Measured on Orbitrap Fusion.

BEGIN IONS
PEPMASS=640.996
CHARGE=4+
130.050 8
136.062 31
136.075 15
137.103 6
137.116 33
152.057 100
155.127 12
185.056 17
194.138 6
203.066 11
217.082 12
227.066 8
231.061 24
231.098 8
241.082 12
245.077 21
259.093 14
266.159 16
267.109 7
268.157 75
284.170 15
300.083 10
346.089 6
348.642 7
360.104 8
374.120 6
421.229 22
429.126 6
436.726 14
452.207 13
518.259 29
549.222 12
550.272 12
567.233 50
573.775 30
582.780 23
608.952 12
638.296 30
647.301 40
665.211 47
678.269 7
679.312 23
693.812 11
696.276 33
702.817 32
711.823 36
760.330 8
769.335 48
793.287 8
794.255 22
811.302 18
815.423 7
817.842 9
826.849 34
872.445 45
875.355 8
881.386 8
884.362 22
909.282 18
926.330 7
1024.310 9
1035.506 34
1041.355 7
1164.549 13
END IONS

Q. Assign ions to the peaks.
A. 155.13 is y1 +K[Label:13C(6)15N(2)], 284.17 is y2 +E, 421.23 is y3 +H, 550.27 is y4 +E, 679.31 is y5 +E, 815.42 is y6 +K[Label:13C(6)15N(2)], 872.45 is y7 +G, 436.73 is y7 2+, 1035.51 is y8 +Y, 518.26 is y8 2+, 1164.55 is y9 +E, 582.78 is y9 2+, 647.30 is y10 2+ +E, 711.82 is y11 2+ +E, 769.34 is y12 2+ +D, 826.85 is y13 2+ +D, 884.36 is y14 2+ +D, 268.16 is b2 +K[Label:13C(6)15N(2)]M, 665.21 is b5 +S[Phospho]DD, 794.26 is b6 +E, 909.28 is b7 +D, 1024.31 is b8 +D, 137.12 is y1-H2O, 266.16 is y2-H2O, 573.78 is y9-H2O 2+, 638.30 is y10-H2O 2+, 702.82 is y11-H2O 2+, 760.33 is y12-H2O 2+, 817.84 is y13-H2O 2+, 875.36 is y14-H2O 2+, 452.21 is b4-H3PO4, 567.23 is b5-H3PO4, 696.28 is b6-H3PO4, 348.64 is b6-H3PO4 2+, 811.30 is b7-H3PO4, 926.33 is b8-H3PO4, 1041.36 is b9-H3PO4, 194.14 is int GK[Label:13C(6)15N(2)], 203.07 is int DD-CO, 217.08 is int DE-CO, 227.07 is int DE-H2O, 231.06 is int DD, 231.10 is int EE-CO, 241.08 is int EE-H2O, 245.08 is int DE, 259.09 is int EE, 267.11 is int EH, 346.09 is int DDD, 360.10 is int DDE, 374.12 is int DEE, 136.08 is immonium Y

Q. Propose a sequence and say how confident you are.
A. K[Label:13C(6)15N(2)]MS[Phospho]DDEDDDEEEYGK[Label:13C(6)15N(2)]EEHEK[Label:13C(6)15N(2)]
ID confidence: 0.99

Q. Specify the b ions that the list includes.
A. b2, b5, b6, b7 and b8.

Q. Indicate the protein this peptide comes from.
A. Transcription elongation factor SPT6 (SUPT6H, Q7KZ85), residues 123 to 142.

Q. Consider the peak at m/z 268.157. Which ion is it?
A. You are looking at b2 at m/z 268.157, which corresponds to the first 2 residues (KM), charge 1+.

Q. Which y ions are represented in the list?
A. y1, y2, y3, y4, y5, y6, y7, y8, y9, y10, y11, y12, y13 and y14.